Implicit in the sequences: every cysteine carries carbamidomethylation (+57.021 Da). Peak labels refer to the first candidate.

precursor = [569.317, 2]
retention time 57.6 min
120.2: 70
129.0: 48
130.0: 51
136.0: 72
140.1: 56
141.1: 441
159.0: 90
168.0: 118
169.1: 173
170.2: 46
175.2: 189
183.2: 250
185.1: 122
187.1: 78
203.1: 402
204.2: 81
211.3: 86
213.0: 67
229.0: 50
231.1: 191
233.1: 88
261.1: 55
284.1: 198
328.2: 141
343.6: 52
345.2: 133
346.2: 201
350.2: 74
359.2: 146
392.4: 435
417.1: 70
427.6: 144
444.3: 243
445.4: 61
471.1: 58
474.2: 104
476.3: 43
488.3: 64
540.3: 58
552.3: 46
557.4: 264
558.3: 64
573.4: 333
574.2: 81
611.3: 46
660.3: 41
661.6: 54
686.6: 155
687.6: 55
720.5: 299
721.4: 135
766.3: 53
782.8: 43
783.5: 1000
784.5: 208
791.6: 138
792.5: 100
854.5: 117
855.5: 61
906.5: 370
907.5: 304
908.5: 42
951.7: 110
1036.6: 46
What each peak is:
- 175.2: y1+
- 359.2: y3+
- 474.2: y4+
- 573.4: y5+
- 686.6: y6+
- 343.6: y6++
- 783.5: y7+
- 392.4: y7++
- 854.5: y8+
- 951.7: y9+
- 476.3: y9++
- 187.1: b2+
- 284.1: b3+
- 169.1: b2-H2O+
- 159.0: a2+
- 574.2: y5+ isotope
- 687.6: y6+ isotope
- 784.5: y7+ isotope
- 855.5: y8+ isotope
Call: ADPAPIVDAIR
P(correct): 99%
PTMs: none
Theoretical neutral mass: 1136.6190 Da
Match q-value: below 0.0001

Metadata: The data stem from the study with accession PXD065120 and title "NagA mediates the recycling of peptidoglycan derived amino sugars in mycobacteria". organism=Mycolicibacterium smegmatis. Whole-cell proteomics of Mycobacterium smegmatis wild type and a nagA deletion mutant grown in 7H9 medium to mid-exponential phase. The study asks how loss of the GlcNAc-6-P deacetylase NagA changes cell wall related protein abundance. Conditions of this sample: material: whole cells; medium: Middlebrook 7H9; time: mid-exponential phase (OD600 0.8); genotype: nagA deletion mutant. Peptides were generated by digestion with trypsin. Instrument of acquisition: Orbitrap Fusion. MS2 resolution: low (0.5 m/z tolerance).